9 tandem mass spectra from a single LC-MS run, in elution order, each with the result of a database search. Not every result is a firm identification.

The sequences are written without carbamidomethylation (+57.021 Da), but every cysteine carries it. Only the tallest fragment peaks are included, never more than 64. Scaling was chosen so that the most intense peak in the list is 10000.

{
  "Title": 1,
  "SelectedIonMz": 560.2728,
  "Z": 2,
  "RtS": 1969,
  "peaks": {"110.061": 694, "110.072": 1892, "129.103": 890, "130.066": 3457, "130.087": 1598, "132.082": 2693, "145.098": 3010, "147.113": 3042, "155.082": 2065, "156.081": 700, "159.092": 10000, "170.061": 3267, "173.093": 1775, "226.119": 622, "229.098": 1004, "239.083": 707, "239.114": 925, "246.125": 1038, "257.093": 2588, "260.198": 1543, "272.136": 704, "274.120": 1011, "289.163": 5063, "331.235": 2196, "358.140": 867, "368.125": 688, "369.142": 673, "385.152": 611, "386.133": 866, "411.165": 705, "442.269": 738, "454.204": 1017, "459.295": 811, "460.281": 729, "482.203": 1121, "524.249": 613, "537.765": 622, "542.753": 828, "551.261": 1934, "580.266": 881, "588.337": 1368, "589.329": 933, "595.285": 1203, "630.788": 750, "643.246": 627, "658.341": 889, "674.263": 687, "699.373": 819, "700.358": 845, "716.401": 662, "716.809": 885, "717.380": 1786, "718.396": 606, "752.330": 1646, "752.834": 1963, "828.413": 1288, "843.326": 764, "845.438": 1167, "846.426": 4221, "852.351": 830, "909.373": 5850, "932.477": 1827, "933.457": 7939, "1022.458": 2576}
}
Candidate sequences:
1) WSEQ[Deamidated]EQAIK (leaning)
2) WSEQEQ[Deamidated]AIK (doubtful)
These differ only in where the modification sits.
Ion assignments for the leading candidate: 147.113 y1, 260.198 y2, 331.235 y3, 459.295 y4, 588.337 y5, 717.380 y6, 846.426 y7, 933.457 y8, 274.120 b2, 129.103 y1-18, 130.087 y1-17, 442.269 y4-17, 699.373 y6-18, 700.358 y6-17, 828.413 y7-18, 385.152 b3-18, 843.326 b7-17, 246.125 a2, 551.261 prec-18^2+, 159.092 immonium W

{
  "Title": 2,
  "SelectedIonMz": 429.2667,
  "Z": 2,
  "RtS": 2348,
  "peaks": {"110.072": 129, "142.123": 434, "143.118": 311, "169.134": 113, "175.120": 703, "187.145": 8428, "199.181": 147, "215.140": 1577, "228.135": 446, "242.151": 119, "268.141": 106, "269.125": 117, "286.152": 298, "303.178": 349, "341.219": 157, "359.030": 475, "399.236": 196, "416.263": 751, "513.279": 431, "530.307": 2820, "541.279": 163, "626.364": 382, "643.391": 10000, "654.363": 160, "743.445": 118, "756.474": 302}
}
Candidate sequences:
1) TIINLQR (confident)
Ion assignments: 175.120 y1, 303.178 y2, 416.263 y3, 530.307 y4, 643.391 y5, 756.474 y6, 215.140 b2, 286.152 y2-17, 399.236 y3-17, 513.279 y4-17, 626.364 y5-17, 187.145 a2, 228.135 int IN, 242.151 int LQ, 341.219 int IIN

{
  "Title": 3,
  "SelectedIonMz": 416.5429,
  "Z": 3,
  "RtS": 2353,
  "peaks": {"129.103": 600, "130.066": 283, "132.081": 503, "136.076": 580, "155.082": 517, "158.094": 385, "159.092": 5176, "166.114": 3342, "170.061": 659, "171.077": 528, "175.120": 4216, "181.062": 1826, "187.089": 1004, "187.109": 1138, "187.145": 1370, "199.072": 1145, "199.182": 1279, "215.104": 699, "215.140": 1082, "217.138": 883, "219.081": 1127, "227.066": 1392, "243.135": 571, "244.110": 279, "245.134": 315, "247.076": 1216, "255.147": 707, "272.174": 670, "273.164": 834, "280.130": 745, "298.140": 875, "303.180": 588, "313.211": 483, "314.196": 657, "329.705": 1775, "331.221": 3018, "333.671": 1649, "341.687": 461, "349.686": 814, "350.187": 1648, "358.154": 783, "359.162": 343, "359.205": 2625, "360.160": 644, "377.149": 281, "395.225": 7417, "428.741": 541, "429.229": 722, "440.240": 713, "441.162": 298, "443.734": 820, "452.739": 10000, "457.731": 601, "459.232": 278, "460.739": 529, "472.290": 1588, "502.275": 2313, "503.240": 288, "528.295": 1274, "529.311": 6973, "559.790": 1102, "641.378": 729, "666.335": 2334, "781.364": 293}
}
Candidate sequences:
1) EDVDMLVDRR (confident)
Ion assignments: 175.120 y1, 331.221 y2, 166.114 y2^2+, 273.164 y4^2+, 329.705 y5^2+, 395.225 y6^2+, 452.739 y7^2+, 502.275 y8^2+, 559.790 y9^2+, 158.094 y1-17, 313.211 y2-18, 314.196 y2-17, 528.295 y4-17, 641.378 y5-17, 443.734 y7-18^2+, 227.066 b2-18, 441.162 b4-18, 187.109 int DV-28, 215.104 int DV, 217.138 int ML-28, 219.081 int DM-28, 245.134 int ML, 247.076 int DM, 360.160 int DML, 459.232 int VDML

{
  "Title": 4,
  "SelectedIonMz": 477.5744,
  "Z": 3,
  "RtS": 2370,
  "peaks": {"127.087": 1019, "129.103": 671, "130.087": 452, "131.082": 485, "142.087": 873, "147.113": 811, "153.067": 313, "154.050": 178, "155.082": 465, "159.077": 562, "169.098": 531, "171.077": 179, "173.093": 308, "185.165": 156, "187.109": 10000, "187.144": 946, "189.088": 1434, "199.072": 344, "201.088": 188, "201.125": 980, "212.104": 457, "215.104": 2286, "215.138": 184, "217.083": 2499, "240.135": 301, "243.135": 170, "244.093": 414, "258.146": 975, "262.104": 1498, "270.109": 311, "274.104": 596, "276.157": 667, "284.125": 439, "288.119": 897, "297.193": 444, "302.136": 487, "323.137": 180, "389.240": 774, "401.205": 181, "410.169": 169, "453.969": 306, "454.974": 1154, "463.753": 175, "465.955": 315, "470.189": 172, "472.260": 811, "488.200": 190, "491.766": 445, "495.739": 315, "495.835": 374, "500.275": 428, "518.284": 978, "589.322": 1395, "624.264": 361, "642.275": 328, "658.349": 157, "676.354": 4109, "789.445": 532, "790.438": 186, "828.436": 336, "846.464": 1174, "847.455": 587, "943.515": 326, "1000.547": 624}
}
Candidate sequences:
1) DVSEGPGLSAEIEK (confident)
Ion assignments: 147.113 y1, 276.157 y2, 389.240 y3, 518.284 y4, 589.322 y5, 676.354 y6, 789.445 y7, 846.464 y8, 943.515 y9, 472.260 y9^2+, 658.349 y13^2+, 215.104 b2, 302.136 b3, 488.200 b5, 642.275 b7, 129.103 y1-18, 130.087 y1-17, 258.146 y2-18, 500.275 y4-18, 491.766 y10-18^2+, 284.125 b3-18, 470.189 b5-18, 624.264 b7-18, 187.109 a2, 127.087 int GP-28, 131.082 int SA-28, 155.082 int GP, 159.077 int SA, 173.093 int AE-28, 189.088 int SE-28, 199.072 int SE-18, 201.088 int AE, 201.125 int LS, 212.104 int GPG, 215.138 int EI-28, 217.083 int SE, 243.135 int EI, 270.109 int SAE-18, 274.104 int SEG, 288.119 int SAE, 401.205 int LSAE

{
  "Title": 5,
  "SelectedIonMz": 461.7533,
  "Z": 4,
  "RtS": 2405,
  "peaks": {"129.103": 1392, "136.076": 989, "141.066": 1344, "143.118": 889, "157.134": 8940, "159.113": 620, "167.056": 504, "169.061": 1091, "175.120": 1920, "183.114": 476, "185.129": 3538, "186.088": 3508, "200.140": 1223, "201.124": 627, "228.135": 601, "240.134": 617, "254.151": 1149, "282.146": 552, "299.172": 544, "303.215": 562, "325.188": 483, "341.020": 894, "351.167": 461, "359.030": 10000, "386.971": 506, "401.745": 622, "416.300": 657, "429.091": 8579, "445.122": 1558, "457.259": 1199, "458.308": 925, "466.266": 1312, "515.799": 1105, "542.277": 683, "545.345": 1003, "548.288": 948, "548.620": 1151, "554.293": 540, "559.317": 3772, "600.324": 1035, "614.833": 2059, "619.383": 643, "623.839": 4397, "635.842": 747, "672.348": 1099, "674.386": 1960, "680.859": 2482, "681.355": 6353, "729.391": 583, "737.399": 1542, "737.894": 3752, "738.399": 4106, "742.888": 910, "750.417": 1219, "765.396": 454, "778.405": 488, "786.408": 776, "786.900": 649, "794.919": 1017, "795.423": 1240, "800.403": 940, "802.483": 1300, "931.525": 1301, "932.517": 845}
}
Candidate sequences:
1) ALANLN[Deamidated]ESVEKEELKR (tentative)
2) ALAN[Deamidated]LNESVEKEELKR (tentative)
These differ only in where the modification sits.
Ion assignments for the leading candidate: 175.120 y1, 303.215 y2, 416.300 y3, 545.345 y4, 674.386 y5, 802.483 y6, 401.745 y6^2+, 931.525 y7, 466.266 y7^2+, 515.799 y8^2+, 559.317 y9^2+, 623.839 y10^2+, 681.355 y11^2+, 737.894 y12^2+, 794.919 y13^2+, 185.129 b2, 200.140 y3-17^2+, 457.259 y7-18^2+, 614.833 y10-18^2+, 672.348 y11-18^2+, 786.408 y13-17^2+, 157.134 a2, 186.088 int AN, 228.135 int NL, 299.172 int LAN, 738.399 y12^2+ isotope, 795.423 y13^2+ isotope

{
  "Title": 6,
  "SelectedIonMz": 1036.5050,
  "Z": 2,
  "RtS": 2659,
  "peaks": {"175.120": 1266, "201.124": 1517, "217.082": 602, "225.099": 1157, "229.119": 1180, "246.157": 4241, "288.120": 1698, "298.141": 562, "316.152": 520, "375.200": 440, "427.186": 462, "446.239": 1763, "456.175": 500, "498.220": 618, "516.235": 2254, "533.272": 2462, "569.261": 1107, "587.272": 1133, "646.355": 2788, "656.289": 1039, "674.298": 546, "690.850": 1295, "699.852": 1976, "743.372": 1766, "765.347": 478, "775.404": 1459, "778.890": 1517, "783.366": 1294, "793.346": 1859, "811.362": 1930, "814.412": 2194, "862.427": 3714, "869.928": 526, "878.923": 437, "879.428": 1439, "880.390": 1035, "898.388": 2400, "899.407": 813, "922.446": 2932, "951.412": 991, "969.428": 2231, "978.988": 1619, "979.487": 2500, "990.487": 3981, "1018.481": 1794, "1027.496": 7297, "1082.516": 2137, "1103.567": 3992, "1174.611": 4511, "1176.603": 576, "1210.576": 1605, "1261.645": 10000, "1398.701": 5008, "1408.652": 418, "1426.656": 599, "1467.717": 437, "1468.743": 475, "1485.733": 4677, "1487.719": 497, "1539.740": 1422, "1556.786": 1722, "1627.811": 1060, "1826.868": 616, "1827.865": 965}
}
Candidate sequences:
1) DLSEAASHSALQSELSAEAR (confident)
Ion assignments: 175.120 y1, 246.157 y2, 375.200 y3, 446.239 y4, 533.272 y5, 646.355 y6, 775.404 y7, 862.427 y8, 990.487 y9, 1103.567 y10, 1174.611 y11, 1261.645 y12, 1398.701 y13, 699.852 y13^2+, 1485.733 y14, 743.372 y14^2+, 1556.786 y15, 778.890 y15^2+, 1627.811 y16, 814.412 y16^2+, 878.923 y17^2+, 922.446 y18^2+, 978.988 y19^2+, 229.119 b2, 316.152 b3, 516.235 b5, 587.272 b6, 674.298 b7, 811.362 b8, 898.388 b9, 969.428 b10, 1082.516 b11, 1210.576 b12, 1426.656 b14, 1539.740 b15, 1826.868 b18, 690.850 y13-18^2+, 1467.717 y14-18, 869.928 y17-18^2+, 298.141 b3-18, 427.186 b4-18, 498.220 b5-18, 569.261 b6-18, 656.289 b7-18, 793.346 b8-18, 880.390 b9-18, 951.412 b10-18, 1408.652 b14-18, 201.124 a2, 783.366 a8, 1027.496 prec-18^2+, 217.082 int SE, 225.099 int SH, 288.120 int SEA, 979.487 y19^2+ isotope, 1827.865 b18 isotope

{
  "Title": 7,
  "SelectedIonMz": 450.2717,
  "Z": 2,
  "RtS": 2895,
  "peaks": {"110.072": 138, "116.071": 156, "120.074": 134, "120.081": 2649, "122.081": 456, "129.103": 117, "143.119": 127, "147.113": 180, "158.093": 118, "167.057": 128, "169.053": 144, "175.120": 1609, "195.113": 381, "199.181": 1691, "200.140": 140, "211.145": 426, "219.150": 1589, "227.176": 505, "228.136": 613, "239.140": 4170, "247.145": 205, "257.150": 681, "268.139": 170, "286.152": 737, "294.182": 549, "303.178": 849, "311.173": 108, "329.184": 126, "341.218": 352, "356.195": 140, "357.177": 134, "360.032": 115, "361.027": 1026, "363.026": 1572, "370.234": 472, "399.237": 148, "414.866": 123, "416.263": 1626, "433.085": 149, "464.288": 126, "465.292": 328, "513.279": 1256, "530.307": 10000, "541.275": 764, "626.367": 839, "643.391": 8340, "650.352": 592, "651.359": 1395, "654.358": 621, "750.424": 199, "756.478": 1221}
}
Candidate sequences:
1) [Acetyl]-TIINLQR (confident)
Ion assignments: 175.120 y1, 303.178 y2, 416.263 y3, 530.307 y4, 643.391 y5, 756.478 y6, 257.150 b2, 370.234 b3, 158.093 y1-17, 286.152 y2-17, 399.237 y3-17, 513.279 y4-17, 626.367 y5-17, 239.140 b2-18, 116.071 a1, 199.181 int II-28, 200.140 int IN-28, 227.176 int II, 228.136 int IN, 341.218 int IIN, 356.195 int NLQ

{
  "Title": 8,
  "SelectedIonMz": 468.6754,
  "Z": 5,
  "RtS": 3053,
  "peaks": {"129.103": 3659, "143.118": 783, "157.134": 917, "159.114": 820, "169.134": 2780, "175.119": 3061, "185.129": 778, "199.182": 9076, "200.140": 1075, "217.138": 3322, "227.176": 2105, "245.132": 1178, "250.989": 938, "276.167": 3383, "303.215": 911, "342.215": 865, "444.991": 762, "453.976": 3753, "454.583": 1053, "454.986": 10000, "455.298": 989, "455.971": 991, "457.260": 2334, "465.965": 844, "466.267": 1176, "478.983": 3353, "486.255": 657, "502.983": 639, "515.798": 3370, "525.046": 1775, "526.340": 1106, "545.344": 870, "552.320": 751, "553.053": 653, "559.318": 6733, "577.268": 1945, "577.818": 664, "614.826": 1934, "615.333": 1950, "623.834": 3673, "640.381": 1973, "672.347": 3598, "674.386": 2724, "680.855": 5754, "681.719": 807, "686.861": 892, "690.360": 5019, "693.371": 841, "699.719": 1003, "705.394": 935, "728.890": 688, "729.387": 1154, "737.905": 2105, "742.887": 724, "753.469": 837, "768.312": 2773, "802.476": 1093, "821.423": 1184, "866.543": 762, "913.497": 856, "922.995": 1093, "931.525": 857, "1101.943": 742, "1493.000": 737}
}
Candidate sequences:
1) ILAAKALANLNESVEKEELKR (confident)
Ion assignments: 175.119 y1, 303.215 y2, 545.344 y4, 674.386 y5, 802.476 y6, 931.525 y7, 466.267 y7^2+, 515.798 y8^2+, 559.318 y9^2+, 623.834 y10^2+, 680.855 y11^2+, 227.176 b2, 866.543 b9, 200.140 y3-17^2+, 457.260 y7-18^2+, 614.826 y10-18^2+, 615.333 y10-17^2+, 672.347 y11-17^2+, 728.890 y12-17^2+, 821.423 y14-17^2+, 199.182 a2, 157.134 int LA-28, 185.129 int LA, 342.215 int AAKA, 486.255 int VEKE, 729.387 y12-17^2+ isotope

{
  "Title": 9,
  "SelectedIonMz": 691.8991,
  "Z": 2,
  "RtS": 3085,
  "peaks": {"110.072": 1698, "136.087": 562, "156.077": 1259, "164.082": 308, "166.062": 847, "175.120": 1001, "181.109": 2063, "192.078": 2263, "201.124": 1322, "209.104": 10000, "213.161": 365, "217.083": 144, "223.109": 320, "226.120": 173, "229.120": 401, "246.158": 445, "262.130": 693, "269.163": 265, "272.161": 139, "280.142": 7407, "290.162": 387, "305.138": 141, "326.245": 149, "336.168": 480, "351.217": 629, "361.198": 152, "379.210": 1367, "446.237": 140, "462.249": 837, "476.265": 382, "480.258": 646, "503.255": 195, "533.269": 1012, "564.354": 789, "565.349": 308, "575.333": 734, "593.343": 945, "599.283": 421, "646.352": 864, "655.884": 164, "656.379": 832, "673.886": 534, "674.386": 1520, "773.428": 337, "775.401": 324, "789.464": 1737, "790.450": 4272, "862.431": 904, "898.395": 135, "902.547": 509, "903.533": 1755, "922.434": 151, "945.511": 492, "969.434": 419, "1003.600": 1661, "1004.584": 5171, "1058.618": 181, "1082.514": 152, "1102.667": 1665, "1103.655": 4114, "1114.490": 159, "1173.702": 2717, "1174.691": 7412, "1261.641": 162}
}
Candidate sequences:
1) AHAVTLPQ[Deamidated]YLIR (confident)
Ion assignments: 175.120 y1, 564.354 y4, 790.450 y6, 903.533 y7, 1004.584 y8, 1103.655 y9, 1174.691 y10, 656.379 y11^2+, 209.104 b2, 280.142 b3, 379.210 b4, 480.258 b5, 593.343 b6, 773.428 y6-17, 262.130 b3-18, 361.198 b4-18, 462.249 b5-18, 575.333 b6-18, 181.109 a2, 351.217 a4, 565.349 a6, 201.124 int VT, 272.161 int AVT, 503.255 int LPQ[Deamidated]Y, 110.072 immonium H

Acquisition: The sample was sourced from Homo sapiens. Protein cleavage by trypsin. Ion dissociation was performed by HCD.